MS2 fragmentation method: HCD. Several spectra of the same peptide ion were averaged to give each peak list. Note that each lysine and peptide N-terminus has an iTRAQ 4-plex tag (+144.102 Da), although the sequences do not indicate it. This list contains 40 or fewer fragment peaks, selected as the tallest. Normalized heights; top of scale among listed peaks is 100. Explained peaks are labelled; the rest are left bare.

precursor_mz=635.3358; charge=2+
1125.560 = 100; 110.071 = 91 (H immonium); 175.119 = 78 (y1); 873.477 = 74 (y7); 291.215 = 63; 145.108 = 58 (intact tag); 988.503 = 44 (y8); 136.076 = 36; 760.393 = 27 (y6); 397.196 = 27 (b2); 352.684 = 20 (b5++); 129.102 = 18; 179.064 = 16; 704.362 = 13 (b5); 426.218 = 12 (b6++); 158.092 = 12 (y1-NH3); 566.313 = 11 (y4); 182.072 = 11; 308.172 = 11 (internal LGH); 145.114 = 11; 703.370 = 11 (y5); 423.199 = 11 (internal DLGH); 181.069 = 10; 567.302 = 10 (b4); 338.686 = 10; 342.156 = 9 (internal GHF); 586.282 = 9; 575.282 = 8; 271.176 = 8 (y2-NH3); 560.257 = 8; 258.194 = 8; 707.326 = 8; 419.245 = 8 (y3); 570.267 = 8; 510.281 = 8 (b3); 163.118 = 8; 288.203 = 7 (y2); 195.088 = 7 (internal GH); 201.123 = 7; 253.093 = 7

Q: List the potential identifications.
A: HDLGHFMLR, firm, 99%

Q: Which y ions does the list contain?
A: y1, y2, y3, y4, y5, y6, y7 and y8.

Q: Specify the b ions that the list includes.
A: b2, b3, b4, b5 and b6.

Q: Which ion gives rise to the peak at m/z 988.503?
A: m/z 988.503 represents y8, namely the last 8 residues (DLGHFMLR), charge 1+.